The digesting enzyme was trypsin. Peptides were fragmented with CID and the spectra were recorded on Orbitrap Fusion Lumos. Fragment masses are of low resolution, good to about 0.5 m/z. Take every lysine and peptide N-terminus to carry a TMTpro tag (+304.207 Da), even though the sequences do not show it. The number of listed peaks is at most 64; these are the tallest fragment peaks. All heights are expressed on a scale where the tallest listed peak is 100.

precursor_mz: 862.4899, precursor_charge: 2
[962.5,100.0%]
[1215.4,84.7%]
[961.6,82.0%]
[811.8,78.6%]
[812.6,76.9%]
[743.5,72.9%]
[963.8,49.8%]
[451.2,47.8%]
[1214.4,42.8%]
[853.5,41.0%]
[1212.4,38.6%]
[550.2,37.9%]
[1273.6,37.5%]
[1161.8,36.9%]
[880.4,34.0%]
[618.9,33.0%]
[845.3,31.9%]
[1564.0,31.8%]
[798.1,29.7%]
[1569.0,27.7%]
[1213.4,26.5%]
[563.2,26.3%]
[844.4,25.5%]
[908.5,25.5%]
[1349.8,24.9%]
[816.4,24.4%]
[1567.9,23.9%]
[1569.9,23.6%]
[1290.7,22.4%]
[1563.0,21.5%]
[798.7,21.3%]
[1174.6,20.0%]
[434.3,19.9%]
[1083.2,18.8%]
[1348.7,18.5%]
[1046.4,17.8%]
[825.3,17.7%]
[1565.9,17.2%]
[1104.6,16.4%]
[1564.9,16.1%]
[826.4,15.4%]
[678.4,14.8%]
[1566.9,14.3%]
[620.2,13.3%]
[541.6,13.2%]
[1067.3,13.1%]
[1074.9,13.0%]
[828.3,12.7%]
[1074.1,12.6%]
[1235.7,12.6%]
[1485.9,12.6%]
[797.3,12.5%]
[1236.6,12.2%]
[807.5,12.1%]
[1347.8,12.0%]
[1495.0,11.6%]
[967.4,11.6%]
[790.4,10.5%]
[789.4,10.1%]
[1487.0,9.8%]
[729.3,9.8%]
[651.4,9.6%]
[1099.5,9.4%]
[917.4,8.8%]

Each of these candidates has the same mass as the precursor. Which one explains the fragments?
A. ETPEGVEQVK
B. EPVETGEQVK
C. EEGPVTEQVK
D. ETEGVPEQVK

C fits best. Series b and y, matched ions: 11 for A, 10 for B, 16 for C and 10 for D.

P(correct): 99%
Fragment annotation: {"434.3": "b1 or y1-NH3", "451.2": "y1", "550.2": "y2", "563.2": "b2", "620.2": "b3", "678.4": "y3", "790.4": "y4-NH3", "807.5": "y4", "816.4": "b5", "853.5": "p-H2O++", "908.5": "y5", "917.4": "b6", "1046.4": "b7", "1104.6": "y7", "1161.8": "y8", "1174.6": "b8", "1273.6": "b9", "1290.7": "y9"}